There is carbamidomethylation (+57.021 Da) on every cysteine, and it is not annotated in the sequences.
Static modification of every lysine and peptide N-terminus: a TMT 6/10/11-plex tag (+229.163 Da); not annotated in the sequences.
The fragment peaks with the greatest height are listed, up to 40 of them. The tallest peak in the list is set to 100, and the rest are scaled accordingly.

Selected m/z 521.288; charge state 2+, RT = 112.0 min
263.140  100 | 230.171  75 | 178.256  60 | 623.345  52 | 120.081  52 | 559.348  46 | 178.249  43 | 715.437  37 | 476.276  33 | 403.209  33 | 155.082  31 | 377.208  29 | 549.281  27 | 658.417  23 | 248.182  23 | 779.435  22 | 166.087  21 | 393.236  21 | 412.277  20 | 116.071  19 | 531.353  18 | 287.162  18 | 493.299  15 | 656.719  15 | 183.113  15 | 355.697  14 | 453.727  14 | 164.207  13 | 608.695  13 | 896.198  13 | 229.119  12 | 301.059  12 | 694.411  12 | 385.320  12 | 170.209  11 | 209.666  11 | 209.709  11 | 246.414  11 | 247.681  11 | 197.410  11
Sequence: M(ox)VFVGPF - high, 98%
Elemental formula: C48[13C]4H77N8[15N]O11S
Theoretical neutral mass: 1040.5568 Da
Measured neutral mass: 1040.561 Da
Termini: one end was not made by the enzyme
Peak assignments:
- imm F, 120.081
- y1, 166.087
- cleaved tag, 230.171
- y2, 263.140
- b1, 377.208
- b2-CH4SO, 412.277
- b2, 476.276
- b3-CH4SO, 559.348
- b3, 623.345
- b4-CH4SO, 658.417
- b5-CH4SO, 715.437
- b5, 779.435

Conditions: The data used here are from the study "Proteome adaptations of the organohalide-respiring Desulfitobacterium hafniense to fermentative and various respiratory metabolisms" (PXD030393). Sample source (organism): Desulfitobacterium hafniense DCB-2. Experimental condition: strain: DCB-2; material: cells; extract: OFF-Gel peptide fraction; fraction: 06. Digestion was done with trypsin. Tandem mass spectra were obtained on Orbitrap Fusion Lumos by means of HCD fragmentation.